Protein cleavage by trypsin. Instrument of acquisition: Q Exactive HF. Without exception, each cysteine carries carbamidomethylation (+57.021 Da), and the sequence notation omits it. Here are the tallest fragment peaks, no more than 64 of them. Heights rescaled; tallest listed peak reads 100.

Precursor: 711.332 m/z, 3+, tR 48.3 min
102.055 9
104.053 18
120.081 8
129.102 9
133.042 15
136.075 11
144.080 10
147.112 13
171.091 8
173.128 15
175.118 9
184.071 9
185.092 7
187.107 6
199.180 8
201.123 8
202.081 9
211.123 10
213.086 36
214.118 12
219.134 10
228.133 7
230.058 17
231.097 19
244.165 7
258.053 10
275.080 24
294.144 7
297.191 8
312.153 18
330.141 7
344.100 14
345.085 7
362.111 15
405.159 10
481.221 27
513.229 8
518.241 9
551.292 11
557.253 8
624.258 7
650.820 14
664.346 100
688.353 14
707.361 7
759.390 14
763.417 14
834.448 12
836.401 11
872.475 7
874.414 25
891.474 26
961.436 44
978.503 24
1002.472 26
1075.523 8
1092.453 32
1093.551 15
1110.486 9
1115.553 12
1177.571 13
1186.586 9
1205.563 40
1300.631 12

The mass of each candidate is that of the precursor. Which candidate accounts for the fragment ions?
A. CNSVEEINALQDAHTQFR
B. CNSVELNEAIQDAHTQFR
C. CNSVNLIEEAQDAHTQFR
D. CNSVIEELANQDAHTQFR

Answer: A (CNSVEEINALQDAHTQFR). The b and y ions that match come to 14 for A, 11 for B, 9 for C and 11 for D.

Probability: 99%
Assignments: 175.118 = y1+, 551.292 = y4+, 688.353 = y5+, 759.390 = y6+, 874.414 = y7+, 1002.472 = y8+, 1115.553 = y9+, 1186.586 = y10+, 1300.631 = y11+, 650.820 = y11++, 707.361 = y12++, 836.401 = y14++, 275.080 = b2+, 362.111 = b3+, 258.053 = b2-NH3+, 344.100 = b3-H2O+, 345.085 = b3-NH3+, 133.042 = a1+, 102.055 = imm(E), 120.081 = imm(F)